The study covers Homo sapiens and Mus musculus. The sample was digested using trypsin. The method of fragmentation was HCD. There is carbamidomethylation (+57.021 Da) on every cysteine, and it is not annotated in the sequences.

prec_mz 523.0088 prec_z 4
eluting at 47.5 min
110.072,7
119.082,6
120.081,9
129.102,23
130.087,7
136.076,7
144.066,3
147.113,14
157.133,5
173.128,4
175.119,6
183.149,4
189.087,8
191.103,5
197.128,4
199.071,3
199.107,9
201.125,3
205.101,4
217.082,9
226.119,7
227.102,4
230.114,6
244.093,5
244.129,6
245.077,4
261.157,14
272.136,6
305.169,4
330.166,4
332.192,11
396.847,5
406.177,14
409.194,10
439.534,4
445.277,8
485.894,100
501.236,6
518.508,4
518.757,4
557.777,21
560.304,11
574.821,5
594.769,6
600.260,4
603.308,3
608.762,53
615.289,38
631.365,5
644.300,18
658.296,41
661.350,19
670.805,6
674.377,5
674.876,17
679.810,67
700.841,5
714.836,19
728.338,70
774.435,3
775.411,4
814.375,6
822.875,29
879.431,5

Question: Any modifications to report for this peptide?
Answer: No, none to report.

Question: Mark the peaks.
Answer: y1 at 147.113; y2 at 261.157; y3 at 332.192; y4 at 445.277; y5 at 560.304; y6 at 661.350; y7 at 774.435; b2 at 272.136; b3 at 409.194; b3²⁺ at 205.101; b9²⁺ at 608.762; b9³⁺ at 406.177; b10²⁺ at 658.296; b11²⁺ at 714.836; b13²⁺ at 822.875; y1-H2O at 129.102; y1-NH3 at 130.087; y2-NH3 at 244.129; parent-H2O⁴⁺ at 518.508; parent-NH3⁴⁺ at 518.757; internal LTD at 330.166; immonium H at 110.072; immonium F at 120.081

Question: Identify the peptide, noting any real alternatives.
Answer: RDHMEDRFEVLTDLANK
Estimated probability: 99%

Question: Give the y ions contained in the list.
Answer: y1, y2, y3, y4, y5, y6 and y7.

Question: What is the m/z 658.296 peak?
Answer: Peak at m/z 658.296, assigned b10²⁺: the first 10 residues (RDHMEDRFEV), charge 2+.